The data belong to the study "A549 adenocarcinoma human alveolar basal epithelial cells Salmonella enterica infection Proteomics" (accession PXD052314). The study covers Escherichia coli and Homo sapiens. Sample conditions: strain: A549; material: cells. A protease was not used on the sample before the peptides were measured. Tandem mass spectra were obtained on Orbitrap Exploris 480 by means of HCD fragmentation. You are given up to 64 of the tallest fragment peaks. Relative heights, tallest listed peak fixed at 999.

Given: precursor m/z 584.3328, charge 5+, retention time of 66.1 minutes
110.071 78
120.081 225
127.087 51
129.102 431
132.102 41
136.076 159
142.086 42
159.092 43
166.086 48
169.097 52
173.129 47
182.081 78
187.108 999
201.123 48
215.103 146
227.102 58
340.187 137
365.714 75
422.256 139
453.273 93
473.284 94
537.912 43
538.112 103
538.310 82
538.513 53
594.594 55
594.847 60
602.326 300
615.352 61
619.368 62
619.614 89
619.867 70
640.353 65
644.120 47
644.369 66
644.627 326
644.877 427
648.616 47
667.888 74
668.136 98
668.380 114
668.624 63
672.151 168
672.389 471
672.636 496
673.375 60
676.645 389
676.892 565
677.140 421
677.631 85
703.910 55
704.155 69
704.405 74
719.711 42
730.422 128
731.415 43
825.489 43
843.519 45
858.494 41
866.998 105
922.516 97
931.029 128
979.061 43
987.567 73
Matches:
1. DVQTVAQRLKFRLNLYELKEGRQI 90%
Modified residues: none | Formula: C130H217N39O37 | Calculated monoisotopic mass: 2916.6298 Da | Intensity explained: 26% | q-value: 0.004 | Protein match: Proteasome subunit beta type-3 (PSMB3, P49720) | Observed mass: 2916.628 Da | Order taken from the database: D1-V2, Q3-T4, V5-E17, G21-Q23
Fragment assignments:
120.081 immonium F
132.102 y(1)
136.076 immonium Y
187.108 a(2)
215.103 b(2)
365.714 y(6)²⁺
422.256 y(7)²⁺
473.284 y(4)
602.326 y(5)
730.422 y(6)
825.489 y(20)³⁺